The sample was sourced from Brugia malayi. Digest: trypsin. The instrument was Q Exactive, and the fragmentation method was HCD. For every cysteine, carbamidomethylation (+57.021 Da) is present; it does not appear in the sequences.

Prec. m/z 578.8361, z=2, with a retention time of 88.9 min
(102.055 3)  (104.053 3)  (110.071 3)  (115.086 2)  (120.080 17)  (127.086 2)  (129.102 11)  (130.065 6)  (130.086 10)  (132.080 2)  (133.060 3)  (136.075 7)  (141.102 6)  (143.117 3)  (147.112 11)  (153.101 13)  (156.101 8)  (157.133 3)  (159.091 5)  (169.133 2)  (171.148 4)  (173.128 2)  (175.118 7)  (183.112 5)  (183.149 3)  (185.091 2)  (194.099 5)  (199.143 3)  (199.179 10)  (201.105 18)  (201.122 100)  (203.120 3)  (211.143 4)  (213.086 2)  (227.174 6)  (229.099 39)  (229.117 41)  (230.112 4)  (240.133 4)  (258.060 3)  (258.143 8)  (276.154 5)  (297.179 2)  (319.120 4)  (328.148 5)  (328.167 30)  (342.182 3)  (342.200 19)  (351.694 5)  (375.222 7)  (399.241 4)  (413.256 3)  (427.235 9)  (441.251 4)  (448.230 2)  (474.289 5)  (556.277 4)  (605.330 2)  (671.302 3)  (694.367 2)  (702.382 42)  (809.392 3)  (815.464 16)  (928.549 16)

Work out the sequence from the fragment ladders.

Precursor m/z 578.8361, charge 2+, neutral mass 1155.658 Da.

From the C-terminus, the y series, with water plus one proton (19.018) as its origin:
y1 147.112: +128.094 = K
y2 276.154: +129.042 = E
y3 375.222: +99.068 = V
y4 474.289: +99.067 = V
y5 605.330: +131.041 = M
y6 702.382: +97.052 = P
y7 815.464: +113.082 = L/I
y8 928.549: +113.085 = L/I
MH+ minus the last y ion: 228.12 = possibly D + L/I, or E + V

b series, read from the N-terminus, starting from a proton (1.007):
b2 229.117: +228.110 = possibly D + L/I, or E + V, or M + P
b3 342.200: +113.083 = L/I

From these steps alone: (228.110 Da)LLPMVVEK. L is written for L/I.

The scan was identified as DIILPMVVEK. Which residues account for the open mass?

Gap 228.110 -> DI (228.111)
Calculated mass 1155.657 Da; observed 1155.658 Da.

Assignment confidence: 0.99
Peak labels:
201.122: a2
702.382: y6
229.117: b2
229.099: internal PM
328.167: internal PMV
342.200: b3
201.105: internal PM-CO
815.464: y7
928.549: y8
147.112: y1
129.102: y1-H2O
199.179: internal II-CO
130.086: y1-NH3
427.235: internal PMVV
258.143: y2-H2O
375.222: y3
227.174: internal II
351.694: y6++
474.289: y4
276.154: y2
556.277: internal PMVVE
211.143: internal LP
441.251: internal LPMV
171.148: internal VV-CO
102.055: imm E
183.149: internal LP-CO
342.182: internal LPM
199.143: internal VV
104.053: imm M
605.330: y5